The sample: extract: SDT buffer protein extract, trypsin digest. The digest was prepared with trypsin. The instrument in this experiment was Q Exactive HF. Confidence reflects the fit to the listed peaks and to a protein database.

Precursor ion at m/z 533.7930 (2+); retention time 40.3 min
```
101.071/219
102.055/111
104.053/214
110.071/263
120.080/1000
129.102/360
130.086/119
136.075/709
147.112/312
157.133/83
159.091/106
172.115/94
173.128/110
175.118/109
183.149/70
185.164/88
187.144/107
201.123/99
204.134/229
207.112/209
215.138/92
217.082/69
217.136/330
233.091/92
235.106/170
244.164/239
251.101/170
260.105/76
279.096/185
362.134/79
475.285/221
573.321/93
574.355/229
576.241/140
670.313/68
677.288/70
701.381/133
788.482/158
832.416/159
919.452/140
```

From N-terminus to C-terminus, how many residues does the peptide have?
Number of residues: 10.

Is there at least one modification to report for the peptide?
No, none to report.

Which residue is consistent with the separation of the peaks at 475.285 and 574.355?
The gap equals 99.070 and corresponds to valine (V), which has a residue mass of 99.068.

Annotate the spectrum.
147.112 -> y1; 204.134 -> y2; 475.285 -> y5; 574.355 -> y6; 788.482 -> y8; 279.096 -> b2; 129.102 -> y1-H2O; 130.086 -> y1-NH3; 362.134 -> b3-H2O; 251.101 -> a2; 136.075 -> imm. Y

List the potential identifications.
{"YDTLVGTIGK": 0.99}

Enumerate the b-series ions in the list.
b2.

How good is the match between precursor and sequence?
Referenced to the computed m/z of 533.7926, the error is +0.8 ppm.